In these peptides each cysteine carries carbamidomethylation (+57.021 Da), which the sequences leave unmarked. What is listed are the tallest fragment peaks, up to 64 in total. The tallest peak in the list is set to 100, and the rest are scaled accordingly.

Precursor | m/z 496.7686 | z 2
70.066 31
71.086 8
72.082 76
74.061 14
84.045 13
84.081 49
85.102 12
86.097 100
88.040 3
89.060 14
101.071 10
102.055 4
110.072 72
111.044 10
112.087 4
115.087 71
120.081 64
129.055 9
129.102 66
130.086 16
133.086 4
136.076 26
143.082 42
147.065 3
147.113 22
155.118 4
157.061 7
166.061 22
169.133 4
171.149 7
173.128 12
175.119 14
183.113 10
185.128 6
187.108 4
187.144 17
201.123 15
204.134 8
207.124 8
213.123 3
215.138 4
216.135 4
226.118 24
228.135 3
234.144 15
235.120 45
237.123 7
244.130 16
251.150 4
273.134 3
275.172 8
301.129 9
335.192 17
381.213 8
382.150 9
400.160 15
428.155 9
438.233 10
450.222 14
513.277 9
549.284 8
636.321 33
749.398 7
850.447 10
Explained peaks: 147.113 y1 +K | 234.144 y2 +S | 335.192 y3 +T | 450.222 y4 +D | 549.284 y5 +V | 636.321 y6 +S | 749.398 y7 +I | 850.447 y8 +T | 143.082 b1 +[Carbamyl]-V | 244.130 b2 +T | 129.102 y1-18 | 130.086 y1-17 | 226.118 b2-18 | 115.087 a1 | 216.135 a2 | 173.128 int IS-28 | 183.113 int IS-18 | 187.108 int SV | 187.144 int TI-28 | 201.123 int IS | 215.138 int TI | 72.082 imm. V | 74.061 imm. T | 84.081 imm. K-17 | 86.097 imm. L/I | 88.040 imm. D
Candidate sequences: {"[Carbamyl]-VTISVDTSK": "99%"}
Calculated mass: 991.5186 Da; Order not fixed by the main ion series: none

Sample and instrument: Origin (species): Homo sapiens. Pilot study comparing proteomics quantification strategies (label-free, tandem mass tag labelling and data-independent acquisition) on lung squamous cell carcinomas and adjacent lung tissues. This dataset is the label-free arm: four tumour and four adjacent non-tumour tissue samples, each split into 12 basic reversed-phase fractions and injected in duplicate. Sample conditions: material: lung tissue; clinical group: lung squamous cell carcinoma tumor; method: label-free LC-MS/MS, Q Exactive, basic reversed-phase fractionation; fraction: bRPLC fraction 06. Note that fragmentation was by HCD.